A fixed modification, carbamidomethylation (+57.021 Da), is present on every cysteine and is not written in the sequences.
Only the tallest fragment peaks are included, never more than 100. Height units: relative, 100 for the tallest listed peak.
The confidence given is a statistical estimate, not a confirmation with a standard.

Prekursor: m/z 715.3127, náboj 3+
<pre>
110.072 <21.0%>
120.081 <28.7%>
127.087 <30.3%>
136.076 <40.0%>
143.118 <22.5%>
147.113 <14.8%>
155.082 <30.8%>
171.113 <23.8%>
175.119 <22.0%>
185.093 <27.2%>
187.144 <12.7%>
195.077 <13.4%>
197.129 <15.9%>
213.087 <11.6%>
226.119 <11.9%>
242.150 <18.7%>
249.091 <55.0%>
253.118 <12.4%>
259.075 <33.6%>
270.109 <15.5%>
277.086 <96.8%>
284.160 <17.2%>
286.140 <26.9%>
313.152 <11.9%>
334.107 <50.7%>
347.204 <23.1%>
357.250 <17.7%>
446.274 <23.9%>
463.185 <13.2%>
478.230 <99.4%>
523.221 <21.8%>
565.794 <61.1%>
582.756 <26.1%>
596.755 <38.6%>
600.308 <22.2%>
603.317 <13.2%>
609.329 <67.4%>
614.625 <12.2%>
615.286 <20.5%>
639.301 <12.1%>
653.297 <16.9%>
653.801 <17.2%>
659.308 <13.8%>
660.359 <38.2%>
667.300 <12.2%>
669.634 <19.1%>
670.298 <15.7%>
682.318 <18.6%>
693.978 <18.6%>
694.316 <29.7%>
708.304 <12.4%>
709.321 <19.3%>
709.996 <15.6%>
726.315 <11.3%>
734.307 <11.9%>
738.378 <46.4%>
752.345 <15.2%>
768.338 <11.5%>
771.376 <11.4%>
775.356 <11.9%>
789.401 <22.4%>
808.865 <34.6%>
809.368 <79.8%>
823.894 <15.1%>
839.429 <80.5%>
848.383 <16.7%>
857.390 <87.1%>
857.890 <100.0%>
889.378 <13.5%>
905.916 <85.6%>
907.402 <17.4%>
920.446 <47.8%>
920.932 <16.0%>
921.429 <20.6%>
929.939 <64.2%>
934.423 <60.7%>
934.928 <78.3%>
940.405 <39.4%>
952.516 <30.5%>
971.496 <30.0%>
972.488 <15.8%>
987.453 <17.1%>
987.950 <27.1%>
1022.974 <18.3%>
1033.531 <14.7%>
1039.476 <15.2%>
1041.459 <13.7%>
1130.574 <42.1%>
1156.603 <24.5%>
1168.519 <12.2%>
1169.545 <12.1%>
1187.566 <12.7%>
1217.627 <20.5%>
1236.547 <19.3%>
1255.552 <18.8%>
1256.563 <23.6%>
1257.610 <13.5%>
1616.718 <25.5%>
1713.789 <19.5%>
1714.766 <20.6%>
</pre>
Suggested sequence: M[Oxidation]EGPPPTYSEVMGHHPGASF [secure, 99%]
Calculated monoisotopic mass: 2142.9139 Da
Precursor mass error: +1.1 ppm
Protein match: Low-density lipoprotein receptor class A domain-containing protein 4 (LDLRAD4, O15165)
Species: Homo sapiens
Precursor neutral mass: 2142.916 Da
Ion assignments:
  110.072 imm(H)
  120.081 imm(F)
  136.076 imm(Y)
  213.087 b(2)-CH4SO
  226.119 internal-PGA
  249.091 a(2)
  253.118 y(2)
  259.075 b(2)-H2O
  270.109 b(3)-CH4SO
  277.086 b(2)
  313.152 internal-PGAS
  334.107 b(3)
  463.185 internal-MGHH
  478.230 y(5)
  615.286 y(6)
  693.978 precursor-CH4SO(3+)
  694.316 precursor-CH4SO(3+)+i
  708.304 b(7)-H2O
  726.315 b(7)
  752.345 y(7)
  808.865 y(15)(2+)
  809.368 y(8)
  848.383 y(16)-H2O(2+)
  857.390 y(16)(2+)
  857.890 y(16)(2+)+i
  889.378 b(8)
  905.916 y(17)(2+)
  934.423 y(18)(2+)
  934.928 y(18)(2+)+i
  940.405 y(9)
  1039.476 y(10)
  1041.459 b(10)-CH4SO
  1168.519 y(11)
  1255.552 y(12)
  1256.563 y(12)+i
  1616.718 y(15)
  1713.789 y(16)

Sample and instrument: Sample species: Homo sapiens. Peptides were fragmented with HCD.